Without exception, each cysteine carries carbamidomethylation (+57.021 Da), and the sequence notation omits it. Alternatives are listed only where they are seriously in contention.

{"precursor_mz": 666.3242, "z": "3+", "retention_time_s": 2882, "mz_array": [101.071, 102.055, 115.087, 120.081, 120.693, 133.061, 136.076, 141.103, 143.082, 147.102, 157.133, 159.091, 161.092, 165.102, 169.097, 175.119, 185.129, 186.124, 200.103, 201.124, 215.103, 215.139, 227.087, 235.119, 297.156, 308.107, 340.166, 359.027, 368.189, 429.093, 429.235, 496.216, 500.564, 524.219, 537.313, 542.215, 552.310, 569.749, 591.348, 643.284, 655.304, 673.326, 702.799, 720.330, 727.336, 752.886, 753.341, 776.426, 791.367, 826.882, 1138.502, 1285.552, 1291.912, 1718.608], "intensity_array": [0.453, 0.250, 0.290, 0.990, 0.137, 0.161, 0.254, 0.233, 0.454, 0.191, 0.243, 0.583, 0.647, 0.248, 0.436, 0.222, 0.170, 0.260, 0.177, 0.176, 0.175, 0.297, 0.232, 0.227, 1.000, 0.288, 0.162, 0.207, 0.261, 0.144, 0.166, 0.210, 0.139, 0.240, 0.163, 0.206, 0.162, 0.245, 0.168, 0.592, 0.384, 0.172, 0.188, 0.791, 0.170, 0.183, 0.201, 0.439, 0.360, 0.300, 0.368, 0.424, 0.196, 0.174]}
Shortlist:
  FCPHIPQEEFPAQALAAA 0.99
Modifications: only the fixed ones | Monoisotopic mass: 1995.9513 Da | Precursor error: -0.3 ppm | Intensity explained: 44% | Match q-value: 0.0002 | Precursor neutral mass: 1995.951 Da
Fragment assignments: imm(Q) (101.071) | imm(E) (102.055) | imm(F) (120.081) | y2-H2O (143.082) | y2 (161.092) | PAQ internal (297.156) | b2 (308.107) | b4 (542.215) | b9 2+ (569.749) | b10 2+ (643.284) | b5 (655.304) | b12 2+ (727.336) | b13 2+ (791.367) | b14 2+ (826.882) | b9 (1138.502) | b10 (1285.552)

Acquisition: Peptides were produced with trypsin as the protease. Instrument and fragmentation method: Q Exactive HF, HCD.